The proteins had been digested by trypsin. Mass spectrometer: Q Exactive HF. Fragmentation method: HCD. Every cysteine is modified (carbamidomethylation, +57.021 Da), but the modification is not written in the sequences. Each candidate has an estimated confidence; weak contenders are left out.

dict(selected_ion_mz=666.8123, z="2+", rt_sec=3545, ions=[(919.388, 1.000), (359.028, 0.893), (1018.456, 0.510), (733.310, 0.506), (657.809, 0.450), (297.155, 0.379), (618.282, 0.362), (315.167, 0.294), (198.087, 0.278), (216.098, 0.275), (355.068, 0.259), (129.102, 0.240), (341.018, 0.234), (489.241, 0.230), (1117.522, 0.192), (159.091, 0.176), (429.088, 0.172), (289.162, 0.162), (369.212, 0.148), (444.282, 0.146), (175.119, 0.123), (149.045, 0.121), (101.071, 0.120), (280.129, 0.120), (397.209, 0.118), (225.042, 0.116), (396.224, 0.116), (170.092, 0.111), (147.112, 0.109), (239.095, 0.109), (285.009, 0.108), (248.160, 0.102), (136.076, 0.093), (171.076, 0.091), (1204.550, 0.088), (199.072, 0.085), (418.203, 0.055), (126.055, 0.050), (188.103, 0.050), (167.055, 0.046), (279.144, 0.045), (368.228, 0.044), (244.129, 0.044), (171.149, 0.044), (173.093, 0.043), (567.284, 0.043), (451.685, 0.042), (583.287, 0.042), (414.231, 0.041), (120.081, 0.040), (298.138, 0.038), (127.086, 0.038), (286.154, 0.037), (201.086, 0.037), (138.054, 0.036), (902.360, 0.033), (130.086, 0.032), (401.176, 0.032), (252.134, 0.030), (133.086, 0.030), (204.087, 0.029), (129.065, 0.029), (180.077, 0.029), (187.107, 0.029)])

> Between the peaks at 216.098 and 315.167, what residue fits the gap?
Taking the difference yields 99.069, in agreement with valine (V), residue mass 99.068.

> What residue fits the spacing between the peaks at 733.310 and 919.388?
With a residue mass of 186.079, tryptophan (W) matches the gap of 186.078.

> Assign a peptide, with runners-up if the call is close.
1. QSVVWDEAENR, 99%

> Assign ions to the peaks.
175.119 y1, 289.162 y2, 418.203 y3, 489.241 y4, 618.282 y5, 733.310 y6, 919.388 y7, 1018.456 y8, 1117.522 y9, 1204.550 y10, 216.098 b2, 315.167 b3, 414.231 b4, 401.176 y3-NH3, 902.360 y7-NH3, 451.685 y7-NH3(2+), 198.087 b2-H2O, 199.072 b2-NH3, 297.155 b3-H2O, 298.138 b3-NH3, 396.224 b4-H2O, 397.209 b4-NH3, 583.287 b5-NH3, 101.071 a1, 188.103 a2, 657.809 precursor-H2O(2+), 173.093 int EA-CO, 187.107 int SV, 201.086 int EA, 286.154 int VW, 159.091 immonium W